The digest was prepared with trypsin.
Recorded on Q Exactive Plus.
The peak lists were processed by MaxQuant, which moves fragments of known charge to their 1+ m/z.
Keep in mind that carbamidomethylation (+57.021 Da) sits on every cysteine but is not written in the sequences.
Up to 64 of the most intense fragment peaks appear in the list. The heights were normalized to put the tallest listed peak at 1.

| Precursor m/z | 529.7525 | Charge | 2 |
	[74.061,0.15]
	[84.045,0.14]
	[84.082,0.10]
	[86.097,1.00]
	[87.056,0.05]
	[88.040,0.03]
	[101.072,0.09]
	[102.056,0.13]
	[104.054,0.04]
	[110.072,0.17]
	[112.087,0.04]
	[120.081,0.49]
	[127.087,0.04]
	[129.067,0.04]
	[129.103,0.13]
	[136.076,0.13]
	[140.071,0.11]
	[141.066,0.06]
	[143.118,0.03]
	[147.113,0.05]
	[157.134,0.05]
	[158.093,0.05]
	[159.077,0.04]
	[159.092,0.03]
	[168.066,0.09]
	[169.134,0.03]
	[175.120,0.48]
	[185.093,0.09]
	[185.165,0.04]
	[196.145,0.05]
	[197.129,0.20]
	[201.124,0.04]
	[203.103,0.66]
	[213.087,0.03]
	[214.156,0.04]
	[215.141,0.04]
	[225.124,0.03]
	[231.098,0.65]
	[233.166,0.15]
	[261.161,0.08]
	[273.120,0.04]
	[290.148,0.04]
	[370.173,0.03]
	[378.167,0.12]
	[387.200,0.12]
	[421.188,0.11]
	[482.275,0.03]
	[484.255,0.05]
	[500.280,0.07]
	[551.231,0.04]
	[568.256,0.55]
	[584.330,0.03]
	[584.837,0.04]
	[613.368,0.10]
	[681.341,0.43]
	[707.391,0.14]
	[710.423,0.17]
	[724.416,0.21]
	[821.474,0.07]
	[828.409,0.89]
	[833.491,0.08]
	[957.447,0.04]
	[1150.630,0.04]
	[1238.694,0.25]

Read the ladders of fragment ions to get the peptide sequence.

Converting the precursor at m/z 529.7525 (2+) to neutral mass gives 1057.490 Da.

y ladder from the C-terminus, baseline water + proton = 19.018:
y1 175.120: +156.102 = R
y2 290.148: +115.028 = D
y3 421.188: +131.040 = M
y4 568.256: +147.068 = F
y5 681.341: +113.085 = L/I
y6 828.409: +147.068 = F
y7 957.447: +129.038 = E
Delta (MH+ - last y): 101.05 = T

b series | from N-terminus | start H+ (1.007):
b2 231.098: +230.091 = possibly E + T, or M + V
b3 378.167: +147.069 = F

With a calculated mass of 1057.490 Da, TEFLFMDR is the matched peptide. Note that the steps do not separate L from I.

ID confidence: 0.99
Annotation:
m/z 74.061: a1
m/z 84.045: E-H2O immonium
m/z 86.097: L/I immonium
m/z 88.040: D immonium
m/z 102.056: E immonium
m/z 104.054: M immonium
m/z 112.087: R-NH3 immonium
m/z 120.081: F immonium
m/z 158.093: y1-NH3
m/z 175.120: y1
m/z 203.103: a2
m/z 213.087: b2-H2O
m/z 231.098: b2
m/z 233.166: int(FL-CO)
m/z 261.161: int(FL)
m/z 273.120: y2-NH3
m/z 290.148: y2
m/z 378.167: b3
m/z 421.188: y3
m/z 551.231: y4-NH3
m/z 568.256: y4
m/z 681.341: y5
m/z 828.409: y6
m/z 957.447: y7